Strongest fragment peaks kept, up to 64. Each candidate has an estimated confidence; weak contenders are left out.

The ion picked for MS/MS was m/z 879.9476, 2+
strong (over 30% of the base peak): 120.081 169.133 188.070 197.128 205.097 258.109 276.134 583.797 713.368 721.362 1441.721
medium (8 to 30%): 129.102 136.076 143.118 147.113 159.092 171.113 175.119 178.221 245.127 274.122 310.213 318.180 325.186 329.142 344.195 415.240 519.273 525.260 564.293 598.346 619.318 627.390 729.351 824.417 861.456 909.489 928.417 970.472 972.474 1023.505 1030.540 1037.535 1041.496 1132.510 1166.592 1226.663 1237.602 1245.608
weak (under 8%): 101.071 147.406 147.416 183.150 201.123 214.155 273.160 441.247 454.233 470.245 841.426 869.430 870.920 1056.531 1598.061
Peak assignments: y1 +W at 205.097, y2 +A at 276.134, y6 at 729.351, y8 +KD at 972.474, y9 +C[Carbamidomethyl] at 1132.510, y10 +L at 1245.608, y12 +PV at 1441.721, y12²⁺ at 721.362, b2 +GI at 171.113, b3 +F at 318.180, b4 +P at 415.240, b6 +VL at 627.390, b9 +C[Carbamidomethyl]KD at 1030.540, b10²⁺ +P at 564.293, b11 +V at 1226.663, a2 at 143.118, internal-PV-CO at 169.133, internal-PV at 197.128, internal-FP at 245.127, internal-QE at 258.109, internal-LC[Carbamidomethyl] at 274.122, internal-PVL at 310.213, internal-PVQ at 325.186, internal-QEA at 329.142, internal-FPV at 344.195, internal-PVQE at 454.233, internal-PVLC[Carbamidomethyl] at 470.245, internal-PVQEA at 525.260, internal-PVLC[Carbamidomethyl]K at 598.346, internal-PVLC[Carbamidomethyl]KD at 713.368, immonium Q at 101.071, immonium F at 120.081, immonium W at 159.092
Ranked matches: {"GIFPVLC[Carbamidomethyl]KDPVQEAW": 0.99}
Modifications: carbamidomethylation on C7; Formula: C82H123N19O22S; Calculated mass: 1757.8811 Da; Error: -0.2 ppm; Explained intensity: 66%; Backbone bonds with an ion: 11 of 14; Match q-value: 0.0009; Observed mass: 1757.881 Da; Order not fixed by the main ion series: G1-I2, K8-D9, Q12-E13

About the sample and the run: Conditions of this sample: run type: standard; material: synthetic tryptic peptide pool. The mass spectrometer used was Orbitrap Fusion ETD, with HCD as the fragmentation method. These are synthetic peptides, not a digest.